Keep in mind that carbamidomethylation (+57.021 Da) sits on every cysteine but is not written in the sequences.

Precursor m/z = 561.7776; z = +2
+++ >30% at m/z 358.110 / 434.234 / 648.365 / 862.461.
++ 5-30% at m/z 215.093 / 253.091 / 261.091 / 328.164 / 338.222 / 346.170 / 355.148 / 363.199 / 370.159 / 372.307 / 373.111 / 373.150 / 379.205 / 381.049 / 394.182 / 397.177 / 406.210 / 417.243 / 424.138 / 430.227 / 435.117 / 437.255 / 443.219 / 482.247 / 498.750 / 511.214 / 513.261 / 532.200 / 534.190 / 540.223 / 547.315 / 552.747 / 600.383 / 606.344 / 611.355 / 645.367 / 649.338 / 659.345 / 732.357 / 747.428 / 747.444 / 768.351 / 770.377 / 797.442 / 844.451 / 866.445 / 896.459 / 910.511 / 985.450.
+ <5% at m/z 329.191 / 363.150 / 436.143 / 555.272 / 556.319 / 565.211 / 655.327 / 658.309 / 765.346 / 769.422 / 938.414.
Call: EMDVTIASTR
Reliability: 0.99
Molecular formula: C45H79N13O18S
Calculated mass: 1121.5387 Da
Error: +1.8 ppm
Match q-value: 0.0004
Neutral mass: 1121.541 Da
Assignments: 648.365 y6, 862.461 y8, 434.234 y4, 358.110 b3-H2O, 747.444 y7, 547.315 y5, 363.199 y3, 844.451 y8-H2O, 261.091 b2, 346.170 y3-NH3

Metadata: Peptides were produced with trypsin as the protease. Measurements were performed with timsTOF Pro as the instrument.